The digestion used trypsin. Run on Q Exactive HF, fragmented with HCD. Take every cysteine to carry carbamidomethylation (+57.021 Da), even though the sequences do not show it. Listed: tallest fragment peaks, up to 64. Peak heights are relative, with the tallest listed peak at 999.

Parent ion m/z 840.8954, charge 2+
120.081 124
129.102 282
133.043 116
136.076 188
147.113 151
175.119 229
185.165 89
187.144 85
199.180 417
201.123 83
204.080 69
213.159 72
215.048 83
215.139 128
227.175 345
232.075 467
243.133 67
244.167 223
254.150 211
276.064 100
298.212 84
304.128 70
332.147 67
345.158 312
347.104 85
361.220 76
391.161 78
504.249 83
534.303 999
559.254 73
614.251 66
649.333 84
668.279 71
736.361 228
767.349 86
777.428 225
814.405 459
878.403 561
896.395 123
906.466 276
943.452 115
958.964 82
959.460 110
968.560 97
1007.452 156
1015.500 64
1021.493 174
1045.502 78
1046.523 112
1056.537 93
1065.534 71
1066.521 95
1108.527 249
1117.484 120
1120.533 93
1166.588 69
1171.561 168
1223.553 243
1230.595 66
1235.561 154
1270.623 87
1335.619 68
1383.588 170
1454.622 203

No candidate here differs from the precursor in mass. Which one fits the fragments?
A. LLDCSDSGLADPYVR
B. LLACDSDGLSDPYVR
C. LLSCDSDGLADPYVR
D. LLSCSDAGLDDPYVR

Candidate B: LLACDSDGLSDPYVR.

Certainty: 0.99
Fragment matches: 175.119 y1 +R, 534.303 y4 +PYV, 649.333 y5 +D, 736.361 y6 +S, 906.466 y8 +GL, 1021.493 y9 +D, 1108.527 y10 +S, 1223.553 y11 +D, 1383.588 y12 +C, 1454.622 y13 +A, 227.175 b2 +LL, 298.212 b3 +A, 199.180 a2, 347.104 int(ACD), 133.043 immonium C(cam), 136.076 immonium Y
Probable co-eluting peptide: ACLVDLEPGTM[Oxidation]DSVR (2+), giving 232.075 b2, 345.158 b3, 361.220 y3, 559.254 b5, 878.403 y8, 1007.452 y9, 1120.533 y10, 1235.561 y11